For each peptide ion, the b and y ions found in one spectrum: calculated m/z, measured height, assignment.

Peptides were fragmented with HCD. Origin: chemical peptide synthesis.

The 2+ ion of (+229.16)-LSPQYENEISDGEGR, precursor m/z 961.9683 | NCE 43
175.119	22	y1
232.140	57	y2
343.254	56	b1
361.183	4	y3
418.204	100	y4
430.286	35	b2
527.339	1	b3
533.231	4	y5
620.263	5	y6
655.398	14	b4
733.348	7	y7
818.461	3	b5
862.390	2	y8
947.504	3	b6
976.433	4	y9
1061.547	2	b7
1105.476	2	y10
1190.589	2	b8
1268.539	2	y11
1493.650	1	y13

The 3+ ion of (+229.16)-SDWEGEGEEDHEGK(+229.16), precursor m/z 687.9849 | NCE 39
317.202	6	b1
350.203	39	y4++
376.276	12	y1
407.716	10	y5++
432.229	47	b2
433.297	100	y2
472.238	4	y6++
536.759	2	y7++
562.340	64	y3
565.270	7	y8++
618.308	13	b3
658.302	5	y10++
699.399	14	y4
722.823	1	y11++
747.351	19	b4
750.807	5	b11++
804.373	12	b5
814.426	6	y5
815.329	2	b12++
933.415	11	b6
943.468	3	y6
990.437	7	b7
1119.479	7	b8
1129.532	2	y8
1248.522	3	b9
1315.596	1	y10
1363.549	8	b10

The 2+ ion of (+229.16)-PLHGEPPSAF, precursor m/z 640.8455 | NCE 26
166.086	2	y1
237.123	2	y2
382.219	5	b5++
421.208	7	y4
430.745	33	b6++
440.307	3	b2
479.271	5	b7++
518.261	93	y5
522.787	21	b8++
558.306	28	b9++
577.366	10	b3
634.387	5	b4
704.325	2	y7
763.430	100	b5
841.384	1	y8
860.483	6	b6

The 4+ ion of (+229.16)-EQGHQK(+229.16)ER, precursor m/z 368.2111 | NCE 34
175.119	22	y1
304.162	4	y2
309.517	32	y5+++
328.524	6	y6+++
331.213	36	y3++
341.180	9	b4++
359.213	38	b1
389.561	3	b6+++
395.243	100	y4++
405.209	3	b5++
432.575	6	b7+++
463.772	40	y5++
487.271	23	b2
492.283	23	y6++
544.293	51	b3
556.312	9	y7++
681.352	5	b4

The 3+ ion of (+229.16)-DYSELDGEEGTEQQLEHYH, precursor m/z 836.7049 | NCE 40
156.077	83	y1
319.140	30	y2
345.197	91	b1
456.199	17	y3
508.260	30	b2
585.242	9	y4
595.292	36	b3
698.326	4	y5
724.335	100	b4
826.384	2	y6
837.419	23	b5
952.446	38	b6
954.443	2	y7
1009.468	19	b7
1138.510	11	b8
1324.574	2	b10

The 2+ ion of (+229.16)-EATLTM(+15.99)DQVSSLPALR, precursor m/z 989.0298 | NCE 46
175.119	71	y1
288.203	7	y2
359.213	100	b1
430.250	72	b2
456.293	37	y4
531.298	83	b3
569.377	13	y5
644.382	35	b4
656.409	11	y6
743.441	9	y7
745.429	23	b5
842.509	5	y8
970.568	26	y9
1085.595	5	y10

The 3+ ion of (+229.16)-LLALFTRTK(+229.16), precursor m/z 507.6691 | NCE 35
239.165	3	y2++
317.216	6	y3++
343.254	37	b1
367.740	7	y4++
376.276	36	y1
441.274	6	y5++
456.338	31	b2
477.323	77	y2
497.816	6	y6++
522.842	27	b7++
527.375	96	b3
533.335	22	y7++
573.366	5	b8++
589.877	55	y8++
640.460	100	b4
734.472	2	y4
787.528	31	b5
881.541	7	y5
888.576	7	b6
994.625	6	y6
1065.662	7	y7
1178.746	4	y8

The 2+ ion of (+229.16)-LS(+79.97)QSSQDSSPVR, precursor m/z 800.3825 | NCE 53
175.119	100	y1
274.187	6	y2
343.254	38	b1
371.240	24	y3
458.272	10	y4
545.304	39	y5
660.331	3	y6
875.422	1	y8

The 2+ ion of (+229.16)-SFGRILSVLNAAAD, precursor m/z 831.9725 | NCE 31
134.045	1	y1
205.082	5	y2
276.119	3	y3
317.202	3	b1
347.156	2	y4
461.199	1	y5
464.271	1	b2
495.800	3	b7++
545.335	7	b8++
574.283	1	y6
601.877	11	b9++
658.898	40	b10++
677.393	2	b4
694.417	67	b11++
729.935	100	b12++
765.454	60	b13++
903.561	3	b6
990.593	1	b7
1089.662	4	b8
1202.746	4	b9
1316.789	3	b10
1346.743	1	y13
1387.826	2	b11
1458.863	1	b12

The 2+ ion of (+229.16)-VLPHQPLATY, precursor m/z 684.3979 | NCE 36
182.081	4	y1
283.129	5	y2
329.239	17	b1
354.166	2	y3
402.750	100	b5++
442.323	73	b2
451.276	16	b6++
507.819	16	b7++
539.375	16	b3
543.337	5	b8++
564.303	10	y5
676.434	61	b4
804.493	33	b5

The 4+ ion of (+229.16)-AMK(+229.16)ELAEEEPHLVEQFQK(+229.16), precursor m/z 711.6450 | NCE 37
301.207	2	b1
376.276	17	y1
395.257	1	b3++
459.778	6	b4++
504.334	18	y2
516.320	9	b5++
551.838	13	b6++
575.308	41	b11+++
613.003	10	b12+++
616.360	22	b7++
629.361	2	y8++
646.025	5	b13+++
651.403	19	y3
677.888	5	y9++
680.881	38	b8++
689.039	7	b14+++
731.726	4	b15+++
745.402	100	b9++
779.461	13	y4
793.929	26	b10++
848.458	5	y17+++
862.458	11	b11++
908.504	23	y5
919.000	2	b12++
968.534	1	b13++
1007.572	18	y6
1120.656	7	y7
1489.797	2	b9

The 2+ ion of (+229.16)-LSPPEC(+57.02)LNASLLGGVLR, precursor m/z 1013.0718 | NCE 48
175.119	66	y1
288.203	10	y2
343.254	100	b1
387.271	3	y3
430.286	57	b2
444.293	8	y4
501.314	14	y5
527.339	4	b3
614.398	9	y6
624.392	2	b4
727.482	6	y7
753.434	15	b5
814.515	10	y8
913.465	10	b6
999.595	9	y10
1026.549	3	b7
1112.679	6	y11
1140.592	2	b8
1272.709	5	y12
1401.752	3	y13
1498.805	3	y14
1595.857	2	y15

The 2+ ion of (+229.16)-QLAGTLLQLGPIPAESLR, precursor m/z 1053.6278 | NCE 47
175.119	35	y1
288.203	6	y2
358.229	100	b1
375.235	18	y3
470.267	6	y9++
471.313	30	b2
504.278	2	y4
542.350	19	b3
575.315	2	y5
599.371	16	b4
672.367	8	y6
700.419	22	b5
813.503	13	b6
882.504	2	y8
926.587	6	b7
939.526	5	y9
1052.610	2	y10
1054.646	3	b8
1180.668	1	y11